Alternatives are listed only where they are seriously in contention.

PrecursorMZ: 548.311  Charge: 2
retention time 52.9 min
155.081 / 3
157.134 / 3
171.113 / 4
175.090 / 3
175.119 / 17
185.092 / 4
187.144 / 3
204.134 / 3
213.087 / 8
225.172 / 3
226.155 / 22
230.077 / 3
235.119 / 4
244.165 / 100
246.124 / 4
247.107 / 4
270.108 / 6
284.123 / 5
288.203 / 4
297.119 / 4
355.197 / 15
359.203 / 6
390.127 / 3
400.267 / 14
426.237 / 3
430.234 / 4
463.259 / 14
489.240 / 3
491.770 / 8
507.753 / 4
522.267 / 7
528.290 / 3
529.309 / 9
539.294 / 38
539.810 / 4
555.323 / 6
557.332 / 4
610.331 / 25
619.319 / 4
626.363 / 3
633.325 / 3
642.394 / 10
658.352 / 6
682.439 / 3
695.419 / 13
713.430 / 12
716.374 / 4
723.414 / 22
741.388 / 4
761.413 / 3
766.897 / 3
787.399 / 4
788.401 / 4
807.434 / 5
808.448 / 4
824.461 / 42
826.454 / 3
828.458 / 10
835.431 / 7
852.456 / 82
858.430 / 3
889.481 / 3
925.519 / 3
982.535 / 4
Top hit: LGPDALEPKR 0.70; alternatively RLGPDALEPK 0.30
What each peak is for the leading candidate:
b2	171.113
y1	175.119
y3	400.267
y8^2	463.259
y9^2	491.770
y4	529.309
y5	642.394
y6-H2O	695.419
y6	713.430
y7	828.458
y8	925.519
y9	982.535
Probable co-eluting peptide: KRQVVAVAEGIEPSR [z=3] - y3 359.203, y6 658.352, b6 682.439, y7 787.399, y8 858.430

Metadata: Species in the dataset: Alteromonas macleodii and Ruegeria pomeroyi DSS-3. Sample details: strain: DSS-3; material: cells; medium: glucose + acetate. The digestion used trypsin. The spectra were recorded on Orbitrap Fusion.